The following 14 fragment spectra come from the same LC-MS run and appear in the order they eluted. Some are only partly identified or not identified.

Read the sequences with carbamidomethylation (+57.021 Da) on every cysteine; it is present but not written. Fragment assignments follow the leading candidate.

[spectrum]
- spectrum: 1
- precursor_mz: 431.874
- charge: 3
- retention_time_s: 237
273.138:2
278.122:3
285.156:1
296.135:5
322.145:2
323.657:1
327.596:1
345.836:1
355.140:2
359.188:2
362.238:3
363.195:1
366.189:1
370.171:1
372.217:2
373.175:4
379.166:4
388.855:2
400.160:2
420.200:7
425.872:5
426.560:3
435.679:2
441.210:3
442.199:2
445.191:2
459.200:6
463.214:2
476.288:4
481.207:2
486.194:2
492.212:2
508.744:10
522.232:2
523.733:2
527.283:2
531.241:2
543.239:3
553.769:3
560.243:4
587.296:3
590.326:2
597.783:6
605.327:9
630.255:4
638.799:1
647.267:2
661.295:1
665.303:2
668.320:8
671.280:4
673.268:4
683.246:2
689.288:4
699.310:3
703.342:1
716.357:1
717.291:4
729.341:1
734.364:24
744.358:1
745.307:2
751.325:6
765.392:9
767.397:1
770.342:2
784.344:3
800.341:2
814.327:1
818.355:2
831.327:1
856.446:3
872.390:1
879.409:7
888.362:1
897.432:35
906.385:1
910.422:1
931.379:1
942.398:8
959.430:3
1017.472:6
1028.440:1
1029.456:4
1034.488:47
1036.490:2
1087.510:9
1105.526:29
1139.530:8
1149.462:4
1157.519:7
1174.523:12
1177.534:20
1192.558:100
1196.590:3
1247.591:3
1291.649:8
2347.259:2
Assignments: 362.238 [y3 +KSK], 476.288 [y4 +N], 605.327 [y5 +E], 734.364 [y6 +E], 897.432 [y7 +Y], 1034.488 [y8 +H], 1105.526 [y9 +A], 1192.558 [y10 +S], 560.243 [b5], 689.288 [b6 +E], 716.357 [y6-H2O], 879.409 [y7-H2O], 1017.472 [y8-NH3], 508.744 [y8-H2O 2+], 1087.510 [y9-H2O], 379.166 [b4-H2O], 671.280 [b6-H2O], 522.232 [b9-NH3 2+], 661.295 [a6], 425.872 [parent-H2O 3+], 278.122 [SAH-H2O internal], 296.135 [SAH internal], 459.200 [SAHY internal]
Peptide matches:
- TSAHYEENKSK 99%

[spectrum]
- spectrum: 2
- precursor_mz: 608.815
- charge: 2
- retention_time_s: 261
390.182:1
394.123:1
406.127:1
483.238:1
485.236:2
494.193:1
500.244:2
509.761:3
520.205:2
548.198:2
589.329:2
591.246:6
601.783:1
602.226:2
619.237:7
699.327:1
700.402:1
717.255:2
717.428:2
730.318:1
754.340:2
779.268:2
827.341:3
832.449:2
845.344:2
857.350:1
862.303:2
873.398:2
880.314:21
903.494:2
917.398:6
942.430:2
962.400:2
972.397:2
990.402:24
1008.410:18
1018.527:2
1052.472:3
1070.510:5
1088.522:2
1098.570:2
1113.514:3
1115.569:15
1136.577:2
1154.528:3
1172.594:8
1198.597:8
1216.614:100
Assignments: 589.329 [y5], 717.428 [y6 +K], 832.449 [y7 +D], 903.494 [y8 +A], 1018.527 [y9 +D], 509.761 [y9 2+], 1115.569 [y10 +P], 699.327 [b7], 942.430 [b9 +NE], 1070.510 [b10 +K], 700.402 [y6-NH3], 1216.614 [parent]
Peptide matches:
- TPDADKANEKK 90%

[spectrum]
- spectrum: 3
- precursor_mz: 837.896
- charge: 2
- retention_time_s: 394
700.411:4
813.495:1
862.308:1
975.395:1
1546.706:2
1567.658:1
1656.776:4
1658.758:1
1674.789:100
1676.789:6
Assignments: 700.411 [y6], 813.495 [y7 +I], 862.308 [b8], 975.395 [b9 +I], 1674.789 [parent]
Peptide matches:
- AKDDDDSDIPTAQRK 60%

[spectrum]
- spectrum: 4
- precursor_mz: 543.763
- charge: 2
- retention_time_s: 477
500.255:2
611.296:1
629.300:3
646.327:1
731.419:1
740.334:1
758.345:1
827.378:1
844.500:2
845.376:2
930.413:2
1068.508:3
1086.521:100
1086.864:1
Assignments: 646.327 [y5], 500.255 [y4-NH3], 629.300 [y5-NH3], 758.345 [y6-NH3], 845.376 [y7-NH3], 1086.521 [parent]
Peptide matches:
- [Gln->pyro-Glu]-QLSEEERGR 60%

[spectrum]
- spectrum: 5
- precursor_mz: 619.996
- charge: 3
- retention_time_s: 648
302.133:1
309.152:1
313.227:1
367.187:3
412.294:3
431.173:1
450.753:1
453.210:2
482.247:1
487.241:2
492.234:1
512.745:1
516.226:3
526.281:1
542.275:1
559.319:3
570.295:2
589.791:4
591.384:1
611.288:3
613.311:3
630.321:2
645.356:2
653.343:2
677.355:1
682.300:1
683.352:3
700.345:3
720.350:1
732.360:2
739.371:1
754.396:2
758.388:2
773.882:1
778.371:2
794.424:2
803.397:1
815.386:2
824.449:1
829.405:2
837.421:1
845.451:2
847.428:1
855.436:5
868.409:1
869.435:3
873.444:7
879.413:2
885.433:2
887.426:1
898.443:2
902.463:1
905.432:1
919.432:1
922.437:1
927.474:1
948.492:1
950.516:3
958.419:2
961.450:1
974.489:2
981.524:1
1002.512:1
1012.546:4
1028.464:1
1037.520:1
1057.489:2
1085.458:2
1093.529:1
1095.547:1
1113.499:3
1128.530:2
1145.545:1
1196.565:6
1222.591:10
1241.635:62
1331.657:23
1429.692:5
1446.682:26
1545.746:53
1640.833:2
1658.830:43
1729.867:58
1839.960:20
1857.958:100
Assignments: 1145.545 [y9], 1331.657 [y11 +SV], 1446.682 [y12 +D], 1545.746 [y13 +V], 1658.830 [y14 +I], 1729.867 [y15 +A], 313.227 [b3 +KAI], 412.294 [b4 +V], 700.345 [y5-NH3], 958.419 [y7-NH3], 1057.489 [y8-NH3], 1128.530 [y9-NH3], 1640.833 [y14-H2O], 1857.958 [parent], 302.133 [VDS internal]
Peptide matches:
- KAIVDSVAVEEQERER 80%

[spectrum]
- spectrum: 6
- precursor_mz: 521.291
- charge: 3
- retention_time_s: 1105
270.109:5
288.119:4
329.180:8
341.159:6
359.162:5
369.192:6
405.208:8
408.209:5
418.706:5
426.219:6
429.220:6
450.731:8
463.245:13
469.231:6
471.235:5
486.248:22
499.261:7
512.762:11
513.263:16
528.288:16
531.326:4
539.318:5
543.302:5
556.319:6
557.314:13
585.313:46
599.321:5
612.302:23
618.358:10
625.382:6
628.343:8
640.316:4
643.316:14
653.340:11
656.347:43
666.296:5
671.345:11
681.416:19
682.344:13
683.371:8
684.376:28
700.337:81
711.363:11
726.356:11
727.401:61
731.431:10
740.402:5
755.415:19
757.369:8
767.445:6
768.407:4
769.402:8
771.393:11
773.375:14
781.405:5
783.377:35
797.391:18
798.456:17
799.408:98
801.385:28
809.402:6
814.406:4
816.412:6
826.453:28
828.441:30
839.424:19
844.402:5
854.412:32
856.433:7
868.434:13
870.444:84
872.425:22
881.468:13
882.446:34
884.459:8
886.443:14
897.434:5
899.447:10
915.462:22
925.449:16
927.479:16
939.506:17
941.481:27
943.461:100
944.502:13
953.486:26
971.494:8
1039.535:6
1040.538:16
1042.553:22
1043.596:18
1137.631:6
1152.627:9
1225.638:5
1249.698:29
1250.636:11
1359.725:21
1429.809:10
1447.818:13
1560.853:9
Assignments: 426.219 [y3 +NHR], 612.302 [y4 +W], 711.363 [y5 +V], 839.424 [y6 +Q], 1039.535 [y8 +TV], 1152.627 [y9 +I], 1249.698 [y10 +P], 408.209 [y3-H2O], 1359.725 [y11-H2O]
Peptide matches:
- LAQPITVQVWNHR 90%

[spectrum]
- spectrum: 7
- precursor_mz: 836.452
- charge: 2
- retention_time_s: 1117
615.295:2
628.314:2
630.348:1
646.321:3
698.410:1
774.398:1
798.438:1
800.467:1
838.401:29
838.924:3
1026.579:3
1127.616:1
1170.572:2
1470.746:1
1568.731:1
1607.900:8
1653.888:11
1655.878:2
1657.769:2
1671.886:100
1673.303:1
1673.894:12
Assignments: 1026.579 [y9], 698.410 [y12 2+ +QKL], 646.321 [b5], 1170.572 [b10], 628.314 [b5-H2O]
Peptide matches:
- EM[Oxidation]QKLPEAVQLIEK 60%

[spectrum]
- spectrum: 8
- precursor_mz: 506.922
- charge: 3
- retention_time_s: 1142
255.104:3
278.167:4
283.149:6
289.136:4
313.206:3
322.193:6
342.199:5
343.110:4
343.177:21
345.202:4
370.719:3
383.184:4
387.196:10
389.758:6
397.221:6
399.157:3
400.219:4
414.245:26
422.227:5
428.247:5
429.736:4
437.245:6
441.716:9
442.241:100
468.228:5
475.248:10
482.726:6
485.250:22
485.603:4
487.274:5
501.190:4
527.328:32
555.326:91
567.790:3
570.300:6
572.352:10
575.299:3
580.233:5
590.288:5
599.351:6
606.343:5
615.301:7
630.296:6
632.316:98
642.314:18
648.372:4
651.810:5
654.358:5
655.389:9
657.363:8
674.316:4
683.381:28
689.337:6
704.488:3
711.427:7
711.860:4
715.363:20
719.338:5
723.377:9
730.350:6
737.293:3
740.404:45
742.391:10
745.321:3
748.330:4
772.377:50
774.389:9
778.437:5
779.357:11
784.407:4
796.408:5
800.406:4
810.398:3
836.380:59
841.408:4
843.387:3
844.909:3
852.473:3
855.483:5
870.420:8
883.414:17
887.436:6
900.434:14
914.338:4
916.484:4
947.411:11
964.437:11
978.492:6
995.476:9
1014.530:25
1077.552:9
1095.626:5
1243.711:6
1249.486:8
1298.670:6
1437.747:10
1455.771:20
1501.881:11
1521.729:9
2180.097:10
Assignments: 322.193 [y2 +FR], 485.250 [y3 +Y], 632.316 [y4 +F], 779.357 [y5 +M[Oxidation]], 836.380 [y6 +G], 964.437 [y7 +Q], 482.726 [y7 2+], 343.177 [b3 +RDA], 442.241 [b4 +V], 555.326 [b5 +L], 278.167 [b5 2+], 683.381 [b6 +Q], 342.199 [b6 2+], 740.404 [b7 +G], 887.436 [b8 +M[Oxidation]], 468.228 [y3-NH3], 615.301 [y4-NH3], 715.363 [y5-CH4SO], 772.377 [y6-CH4SO], 900.434 [y7-CH4SO], 947.411 [y7-NH3], 255.104 [b2-NH3], 723.377 [b7-NH3], 870.420 [b8-NH3], 590.288 [b10-H2O 2+], 414.245 [a4], 527.328 [a5], 655.389 [a6]
Peptide matches:
- RDAVLQGM[Oxidation]FYFR 99%

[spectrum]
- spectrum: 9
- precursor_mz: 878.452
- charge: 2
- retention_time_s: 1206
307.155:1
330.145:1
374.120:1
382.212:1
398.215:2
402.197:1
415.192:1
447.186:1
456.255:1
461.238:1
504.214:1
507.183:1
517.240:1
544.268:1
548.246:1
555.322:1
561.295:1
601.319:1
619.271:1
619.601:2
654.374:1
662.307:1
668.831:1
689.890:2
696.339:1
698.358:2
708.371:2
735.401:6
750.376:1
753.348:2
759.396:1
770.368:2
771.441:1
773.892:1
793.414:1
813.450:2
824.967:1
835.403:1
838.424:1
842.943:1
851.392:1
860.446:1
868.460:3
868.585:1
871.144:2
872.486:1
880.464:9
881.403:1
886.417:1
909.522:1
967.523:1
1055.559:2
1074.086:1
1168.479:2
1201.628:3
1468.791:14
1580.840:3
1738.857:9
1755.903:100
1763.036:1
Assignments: 561.295 [y5], 698.358 [y6 +H], 868.460 [y8 +GL], 967.523 [y9 +V], 1201.628 [y11 +FS], 601.319 [y11 2+], 1468.791 [y14 +PGL], 842.943 [y16 2+ +SE], 544.268 [y5-NH3], 1755.903 [parent]
Peptide matches:
- ASEPGLFSVGLHTGEVR 90%

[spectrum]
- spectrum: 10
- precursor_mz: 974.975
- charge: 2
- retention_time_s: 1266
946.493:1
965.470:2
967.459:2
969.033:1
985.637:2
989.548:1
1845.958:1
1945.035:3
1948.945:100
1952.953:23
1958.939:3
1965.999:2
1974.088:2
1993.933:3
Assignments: 1948.945 [parent]
Peptide matches:
- CNEIISWLDKNQTAEK 60%

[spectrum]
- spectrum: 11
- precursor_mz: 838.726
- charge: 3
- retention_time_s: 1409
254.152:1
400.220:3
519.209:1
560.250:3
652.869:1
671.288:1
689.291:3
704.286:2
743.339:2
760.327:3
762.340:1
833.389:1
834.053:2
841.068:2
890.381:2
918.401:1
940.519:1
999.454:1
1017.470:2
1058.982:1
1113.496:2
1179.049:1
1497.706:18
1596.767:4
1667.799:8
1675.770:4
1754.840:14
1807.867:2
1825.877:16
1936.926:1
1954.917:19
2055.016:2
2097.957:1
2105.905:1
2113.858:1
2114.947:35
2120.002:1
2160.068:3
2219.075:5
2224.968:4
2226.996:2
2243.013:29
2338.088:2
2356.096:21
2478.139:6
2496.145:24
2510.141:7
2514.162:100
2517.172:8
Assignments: 1497.706 [y12], 1596.767 [y13 +V], 1667.799 [y14 +A], 1754.840 [y15 +S], 1825.877 [y16 +A], 1954.917 [y17 +E], 2114.947 [y18 +C], 2243.013 [y19 +Q], 2356.096 [y20 +L], 400.220 [b4], 560.250 [b5 +C], 689.291 [b6 +E], 760.327 [b7 +A], 918.401 [b9 +SA], 1017.470 [b10 +V], 1807.867 [y16-H2O], 1936.926 [y17-H2O], 1113.496 [y19-NH3 2+], 2338.088 [y20-H2O], 254.152 [b3-H2O], 671.288 [b6-H2O], 999.454 [b10-H2O], 2120.002 [b19-H2O], 2514.162 [parent]
Peptide matches:
- GTLQCEASAVPSAEFQWFKDDK 90%

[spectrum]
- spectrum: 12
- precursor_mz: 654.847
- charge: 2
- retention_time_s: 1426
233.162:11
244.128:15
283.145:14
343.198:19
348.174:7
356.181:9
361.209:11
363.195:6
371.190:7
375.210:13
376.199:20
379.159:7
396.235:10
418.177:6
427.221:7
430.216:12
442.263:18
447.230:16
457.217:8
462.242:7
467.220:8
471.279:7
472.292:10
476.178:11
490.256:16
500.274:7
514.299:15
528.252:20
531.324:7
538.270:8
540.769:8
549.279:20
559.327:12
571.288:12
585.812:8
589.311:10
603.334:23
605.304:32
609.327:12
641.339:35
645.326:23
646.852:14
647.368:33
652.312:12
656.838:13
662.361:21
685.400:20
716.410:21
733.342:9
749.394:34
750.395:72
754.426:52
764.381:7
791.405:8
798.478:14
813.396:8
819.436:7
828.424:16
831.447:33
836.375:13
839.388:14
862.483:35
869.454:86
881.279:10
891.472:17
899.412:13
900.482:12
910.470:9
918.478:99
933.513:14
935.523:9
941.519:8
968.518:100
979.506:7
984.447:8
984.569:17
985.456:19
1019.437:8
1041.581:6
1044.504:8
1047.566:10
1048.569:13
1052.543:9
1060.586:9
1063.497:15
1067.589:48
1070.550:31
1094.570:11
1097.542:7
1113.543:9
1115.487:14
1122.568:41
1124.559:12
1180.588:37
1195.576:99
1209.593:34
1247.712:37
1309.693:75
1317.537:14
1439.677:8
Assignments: 361.209 [y3 +DVK], 490.256 [y4 +E], 603.334 [y5 +I], 716.410 [y6 +L], 831.447 [y7 +D], 918.478 [y8 +S], 1122.568 [y10 +GF], 1209.593 [y11 +S], 605.304 [y11 2+], 244.128 [b3 +VSG], 819.436 [b8], 1063.497 [b10 +ED], 343.198 [y3-H2O]
Peptide matches:
- VSGFSDLIEDVK 90%

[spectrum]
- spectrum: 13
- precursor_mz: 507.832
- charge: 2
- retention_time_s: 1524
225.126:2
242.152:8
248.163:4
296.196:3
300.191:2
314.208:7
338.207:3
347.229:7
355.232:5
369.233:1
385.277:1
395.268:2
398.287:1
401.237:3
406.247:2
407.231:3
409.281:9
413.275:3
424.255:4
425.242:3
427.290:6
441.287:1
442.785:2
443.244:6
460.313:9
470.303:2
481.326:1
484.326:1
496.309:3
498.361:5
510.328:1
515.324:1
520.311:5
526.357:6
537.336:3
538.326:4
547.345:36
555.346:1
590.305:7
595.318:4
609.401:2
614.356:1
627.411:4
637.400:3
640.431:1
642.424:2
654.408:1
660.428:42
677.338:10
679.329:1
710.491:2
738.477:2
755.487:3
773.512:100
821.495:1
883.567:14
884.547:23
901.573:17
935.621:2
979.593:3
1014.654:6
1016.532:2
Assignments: 248.163 [y2 +TK], 347.229 [y3 +V], 460.313 [y4 +L], 547.345 [y5 +S], 660.428 [y6 +L], 773.512 [y7 +L], 901.573 [y8 +Q], 242.152 [b2 +LQ], 355.232 [b3 +L], 555.346 [b5 +LS], 642.424 [y6-H2O], 883.567 [y8-H2O], 884.547 [y8-NH3], 225.126 [b2-NH3], 338.207 [b3-NH3], 537.336 [b5-H2O], 538.326 [b5-NH3], 1014.654 [parent], 296.196 [LLS-H2O internal], 300.191 [SLV internal], 314.208 [LLS internal], 401.237 [SLVT internal], 413.275 [LSLV internal], 427.290 [LLSL internal]
Peptide matches:
- LQLLSLVTK 99%

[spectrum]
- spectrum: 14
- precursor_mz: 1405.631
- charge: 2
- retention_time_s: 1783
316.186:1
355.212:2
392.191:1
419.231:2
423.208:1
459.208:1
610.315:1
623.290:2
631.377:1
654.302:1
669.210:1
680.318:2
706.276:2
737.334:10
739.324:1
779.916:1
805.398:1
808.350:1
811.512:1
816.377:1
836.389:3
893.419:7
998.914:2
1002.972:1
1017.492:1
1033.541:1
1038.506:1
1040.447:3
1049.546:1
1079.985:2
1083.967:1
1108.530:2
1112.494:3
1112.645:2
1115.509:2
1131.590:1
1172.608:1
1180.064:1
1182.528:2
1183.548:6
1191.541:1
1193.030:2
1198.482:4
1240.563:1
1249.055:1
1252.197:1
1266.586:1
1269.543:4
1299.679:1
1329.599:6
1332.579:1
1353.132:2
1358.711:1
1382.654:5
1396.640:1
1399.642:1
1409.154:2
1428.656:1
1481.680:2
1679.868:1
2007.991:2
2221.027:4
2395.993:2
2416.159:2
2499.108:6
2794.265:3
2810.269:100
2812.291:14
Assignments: 623.290 [y5], 737.334 [y6 +N], 836.389 [y7 +V], 893.419 [y8 +G], 1040.447 [y9 +M[Oxidation]], 1182.528 [y11 +AA], 1329.599 [y12 +F], 1428.656 [y13 +V], 1191.541 [y21 2+], 1249.055 [y22 2+ +D], 808.350 [b7], 1198.482 [b10 +ENF], 1269.543 [b11 +A], 1481.680 [b13 +IV], 1240.563 [y22-NH3 2+], 1396.640 [parent-H2O 2+], 2810.269 [parent]
Peptide matches:
- DVVDYSEENFAIVFAAM[Oxidation]GVNM[Oxidation]ETAR 99%

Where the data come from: Sample organism: Mus musculus. Brain tissue sonicated in urea/SDS lysis buffer, lipid and nucleic acid removal, pre-clearing, enrichment of azide-labelled proteins on DBCO agarose beads, digestion, desalting; nanoElute C18 25 cm, 32 min gradient, timsTOF Pro DDA-PASEF. The sample: extract: BONCAT-labelled protein enrichment (DBCO beads). The proteins underwent trypsin digestion. Tandem mass spectra were obtained on timsTOF Pro.